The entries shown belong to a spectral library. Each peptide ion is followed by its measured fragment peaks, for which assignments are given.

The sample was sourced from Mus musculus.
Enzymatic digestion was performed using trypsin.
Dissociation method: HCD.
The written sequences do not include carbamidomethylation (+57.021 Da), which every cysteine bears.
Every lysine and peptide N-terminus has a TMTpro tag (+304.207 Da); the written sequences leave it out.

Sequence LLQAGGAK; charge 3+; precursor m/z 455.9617
(818.470;2.7) <y6-NH3>
(801.444;11.6)
(787.501;6.0) <b5>
(784.417;4.7)
(770.474;2.0) <b5-NH3>
(759.505;1.2) <a5>
(707.438;10.8) <y5>
(690.411;14.4) <y5-NH3>
(689.428;2.5)
(676.469;1.8)
(673.385;3.5)
(672.401;2.3)
(659.442;32.7) <b3>
(658.439;1.1)
(631.447;3.7) <a3>
(579.379;24.2) <y3>
(562.353;18.0) <y3-NH3>
(561.371;3.9) <y3-H2O>
(548.410;5.9)
(531.383;71.6) <b2>
(530.378;2.5)
(503.389;4.1) <a2>
(461.305;1.0)
(451.320;59.1) <y1>
(450.318;2.4)
(418.298;100.0) <b1>
(417.295;4.2)
(409.247;2.9)
(400.733;2.6)
(392.712;1.8)
(392.220;1.5)
(390.304;16.5) <a1>
(388.288;7.4)
(368.157;1.1)
(353.182;1.3)
(351.130;4.7)
(345.217;8.2)
(337.196;5.2)
(336.705;1.6)
(330.225;1.8)
(323.135;1.1)
(305.214;13.2) <intact tag>
(281.680;5.0) <y3-NH3++>
(281.188;5.0)
(266.195;1.5)
(257.125;4.9) <internal QAG>
(242.150;5.1) <internal LQ>
(240.098;16.9)
(239.114;5.4)
(233.180;2.0)
(232.177;1.2)
(230.170;3.2)
(226.164;1.5) <y1++>
(223.071;2.1)
(212.103;3.5)
(195.655;2.5)
(195.077;1.8)
(194.648;1.1)
(146.093;3.8)
Match confidence: 95%